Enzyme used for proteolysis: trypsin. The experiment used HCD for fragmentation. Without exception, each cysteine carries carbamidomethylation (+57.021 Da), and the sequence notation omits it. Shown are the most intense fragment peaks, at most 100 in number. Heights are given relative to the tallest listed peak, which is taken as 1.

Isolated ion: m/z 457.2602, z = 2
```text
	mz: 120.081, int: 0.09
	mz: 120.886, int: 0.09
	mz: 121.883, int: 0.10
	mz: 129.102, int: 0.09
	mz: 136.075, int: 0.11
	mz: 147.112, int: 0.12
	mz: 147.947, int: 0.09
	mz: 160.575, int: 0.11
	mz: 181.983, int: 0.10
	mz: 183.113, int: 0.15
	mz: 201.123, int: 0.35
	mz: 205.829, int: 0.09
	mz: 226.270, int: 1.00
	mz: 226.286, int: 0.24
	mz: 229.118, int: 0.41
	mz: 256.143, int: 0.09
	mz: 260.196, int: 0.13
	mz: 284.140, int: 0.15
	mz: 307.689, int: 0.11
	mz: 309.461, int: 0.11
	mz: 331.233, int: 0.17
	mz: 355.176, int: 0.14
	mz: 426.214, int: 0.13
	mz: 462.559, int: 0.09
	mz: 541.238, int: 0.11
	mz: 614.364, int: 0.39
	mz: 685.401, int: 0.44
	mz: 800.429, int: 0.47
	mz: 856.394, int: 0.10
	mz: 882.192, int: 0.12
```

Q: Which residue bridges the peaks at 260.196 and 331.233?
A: Spacing 71.037 -> alanine (A), residue mass 71.037.

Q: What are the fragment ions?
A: 147.112 = y1 +K, 260.196 = y2 +L, 331.233 = y3 +A, 614.364 = y5 +PW, 307.689 = y5^2, 685.401 = y6 +A, 800.429 = y7 +D, 229.118 = b2 +LD, 129.102 = y1-H2O, 201.123 = a2, 256.143 = int(PW-CO), 284.140 = int(PW), 355.176 = int(APW), 426.214 = int(APWA)

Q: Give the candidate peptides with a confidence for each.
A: LDAPWALK, probability 99%